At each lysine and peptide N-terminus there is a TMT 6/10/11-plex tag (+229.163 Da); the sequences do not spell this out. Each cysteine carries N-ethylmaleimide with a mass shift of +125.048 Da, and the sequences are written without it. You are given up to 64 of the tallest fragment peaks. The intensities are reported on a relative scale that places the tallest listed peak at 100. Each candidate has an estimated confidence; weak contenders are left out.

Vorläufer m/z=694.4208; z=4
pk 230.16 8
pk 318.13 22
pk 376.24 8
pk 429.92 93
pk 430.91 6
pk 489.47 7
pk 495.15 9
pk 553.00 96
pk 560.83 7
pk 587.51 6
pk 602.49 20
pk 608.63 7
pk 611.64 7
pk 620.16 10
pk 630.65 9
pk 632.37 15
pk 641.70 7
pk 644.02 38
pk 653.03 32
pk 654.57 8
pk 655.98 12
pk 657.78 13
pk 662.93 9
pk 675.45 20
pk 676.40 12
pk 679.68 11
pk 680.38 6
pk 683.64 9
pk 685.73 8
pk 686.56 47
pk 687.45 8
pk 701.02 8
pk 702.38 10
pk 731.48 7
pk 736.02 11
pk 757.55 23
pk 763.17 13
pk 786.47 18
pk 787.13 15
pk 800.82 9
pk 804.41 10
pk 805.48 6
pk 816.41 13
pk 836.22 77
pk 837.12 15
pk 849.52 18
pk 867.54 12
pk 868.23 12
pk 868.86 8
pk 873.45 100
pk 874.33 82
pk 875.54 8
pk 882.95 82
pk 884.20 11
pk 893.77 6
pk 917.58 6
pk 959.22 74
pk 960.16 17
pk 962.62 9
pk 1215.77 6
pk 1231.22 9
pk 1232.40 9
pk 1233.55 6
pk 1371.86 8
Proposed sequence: VKGDMDVTVPKLEGELK (prob. 0.99)
Mods: only the fixed ones; Molecular formula: C113[13C]16H220N24[15N]4O35S; Intensity explained: 50%; Backbone bonds with an ion: 12 of 16; Protein match: AHNAK nucleoprotein (Ahnak, E9Q616); Protein's organism: Mus musculus; Observed mass: 2773.654 Da
Marked peaks:
376.24 → y1
429.92 → b4^2+
489.47 → y2
495.15 → b5^2+
553.00 → b6^2+
602.49 → b7^2+
620.16 → b11^3+
644.02 → b8-H2O^2+
653.03 → b8^2+
675.45 → y4
686.56 → b2 or y8^2+
701.02 → b13^3+
702.38 → b9^2+
736.02 → y9^2+
763.17 → b15^3+
786.47 → y10^2+ or y5-H2O
800.82 → b16^3+
804.41 → y5
805.48 → y5 isotope
816.41 → y16^3+
836.22 → y11^2+
893.77 → y12^2+
917.58 → y6
959.22 → y13^2+
1371.86 → y8

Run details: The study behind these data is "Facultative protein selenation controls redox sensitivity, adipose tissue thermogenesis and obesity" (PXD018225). The sample was prepared from Mus musculus. Cleaved with trypsin. Instrument: LTQ Orbitrap Velos; fragmentation: CID. Low-resolution MS/MS; allow 0.5 m/z on fragment masses.